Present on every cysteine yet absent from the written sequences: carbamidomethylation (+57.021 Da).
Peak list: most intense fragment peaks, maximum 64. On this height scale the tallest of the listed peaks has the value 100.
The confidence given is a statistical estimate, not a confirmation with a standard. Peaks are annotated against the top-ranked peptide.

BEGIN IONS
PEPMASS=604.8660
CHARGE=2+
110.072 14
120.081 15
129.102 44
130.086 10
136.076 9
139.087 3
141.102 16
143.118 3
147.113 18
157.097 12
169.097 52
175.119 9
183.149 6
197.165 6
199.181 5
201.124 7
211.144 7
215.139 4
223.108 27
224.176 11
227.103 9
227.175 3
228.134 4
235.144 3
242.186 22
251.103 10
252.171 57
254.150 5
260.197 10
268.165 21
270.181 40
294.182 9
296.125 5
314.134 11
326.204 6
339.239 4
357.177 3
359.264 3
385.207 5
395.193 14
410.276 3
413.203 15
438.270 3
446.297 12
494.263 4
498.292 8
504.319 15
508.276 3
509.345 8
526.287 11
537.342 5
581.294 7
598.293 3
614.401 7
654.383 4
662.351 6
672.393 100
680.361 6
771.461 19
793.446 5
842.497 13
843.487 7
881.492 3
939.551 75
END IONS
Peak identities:
| m/z | ion |
|---|---|
| 672.393 | y(6) |
| 939.551 | y(9) |
| 252.171 | b(2)-H2O |
| 169.097 | PA internal |
| 129.102 | a(1) |
| 270.181 | b(2) |
| 242.186 | a(2) |
| 268.165 | PAV internal |
| 771.461 | y(7) |
| 147.113 | y(1) |
| 141.102 | PA-CO internal |
| 413.203 | VPES internal |
| 842.497 | y(8) |
| 157.097 | b(1) |
| 446.297 | y(4) |
| 526.287 | PESVL internal |
| 314.134 | PES internal |
| 130.086 | y(1)-NH3 |
| 260.197 | y(2) |
| 227.103 | PE internal |
| 509.345 | a(5) |
| 211.144 | LP internal |
| 581.294 | PAVPES internal |
| 183.149 | LP-CO internal |
| 537.342 | b(5) |
| 296.125 | PES-H2O internal |
| 339.239 | a(3) |
| 494.263 | PAVPE internal |
| 654.383 | y(6)-H2O |
| 359.264 | y(3) |
| 438.270 | b(4) |
| 410.276 | a(4) |
Interpretation: (+27.99)-KLPAVPESVLK (0.75); else K(+27.99)LPAVPESVLK (0.10)
The doubt is over which residue is modified.

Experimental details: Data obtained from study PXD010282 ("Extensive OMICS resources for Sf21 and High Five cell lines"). Species listed for the study: Spodoptera frugiperda and Trichoplusia ni. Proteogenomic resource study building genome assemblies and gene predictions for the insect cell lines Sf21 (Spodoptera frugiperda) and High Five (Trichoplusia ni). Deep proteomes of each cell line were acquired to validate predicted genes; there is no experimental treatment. The protease here was trypsin. These are deconvoluted peaks, so an ion of higher charge, the precursor included, can appear at its 1+ m/z.